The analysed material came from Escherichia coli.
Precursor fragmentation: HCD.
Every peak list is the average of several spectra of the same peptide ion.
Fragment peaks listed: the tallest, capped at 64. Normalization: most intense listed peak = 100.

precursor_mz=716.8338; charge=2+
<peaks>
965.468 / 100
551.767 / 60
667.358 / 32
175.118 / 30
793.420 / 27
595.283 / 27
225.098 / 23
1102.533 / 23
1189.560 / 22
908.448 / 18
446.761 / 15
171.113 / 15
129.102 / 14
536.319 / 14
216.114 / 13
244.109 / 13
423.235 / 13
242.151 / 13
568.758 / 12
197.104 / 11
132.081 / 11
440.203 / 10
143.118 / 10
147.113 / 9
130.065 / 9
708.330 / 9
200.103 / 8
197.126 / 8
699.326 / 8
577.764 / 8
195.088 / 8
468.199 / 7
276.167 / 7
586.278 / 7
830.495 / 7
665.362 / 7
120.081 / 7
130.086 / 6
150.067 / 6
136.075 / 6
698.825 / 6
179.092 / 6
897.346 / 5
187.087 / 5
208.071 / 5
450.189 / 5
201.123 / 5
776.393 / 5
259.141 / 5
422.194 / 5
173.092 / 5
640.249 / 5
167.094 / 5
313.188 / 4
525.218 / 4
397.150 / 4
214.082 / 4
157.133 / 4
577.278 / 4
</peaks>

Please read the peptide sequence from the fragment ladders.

The precursor ion (m/z 716.8338, charge 2+) has a neutral mass of 1431.653 Da.

Stepping through the y ions from the C-terminus, beginning from water plus a proton (19.018):
y1 175.118: +156.100 = R
y2 276.167: +101.049 = T
y3 423.235: +147.068 = F
y4 536.319: +113.084 = L/I
y5 665.362: +129.043 = E
y6 793.420: +128.058 = Q
y7 908.448: +115.028 = D
y8 965.468: +57.020 = G
y9 1102.533: +137.065 = H
y10 1189.560: +87.027 = S
Difference between MH+ and the last y ion: 243.10 = possibly D + Q, or E + N, or G + W (order not shown)

b series (read from the N-terminus; start 1.007, a proton):
b2 244.109: +243.102 = possibly D + Q, or E + N, or G + W (order not shown)
b4 468.199: +224.090 = possibly H + S (order not shown)
b5 525.218: +57.019 = G
b6 640.249: +115.031 = D
b8 897.346: +257.097 = possibly A + W, or E + Q (order not shown)

So far the sequence reads [243.102 Da]SHGDQELFTR, with masses in place of the unread parts. Leu and Ile weigh the same, so both are written L.

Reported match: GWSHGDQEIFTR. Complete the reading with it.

243.102: GW, 243.101 by calculation
Total: 1431.653 Da calculated, 1431.653 Da from the precursor.

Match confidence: 99%
Fragment matches:
965.468  y8+
551.767  y9++
175.118  y1+
793.420  y6+
595.283  y10++
225.098  internal SH
1102.533  y9+
1189.560  y10+
908.448  y7+
536.319  y4+
216.114  a2+
244.109  b2+
423.235  y3+
197.104  internal SH-CO
440.203  a4+
195.088  internal HG
468.199  b4+
276.167  y2+
586.278  y10-H2O++
665.362  y5+
120.081  immonium F
897.346  b8+
450.189  b4-H2O+
776.393  y6-NH3+
259.141  y2-NH3+
640.249  b6+
167.094  internal HG-CO
525.218  b5+
397.150  internal SHGD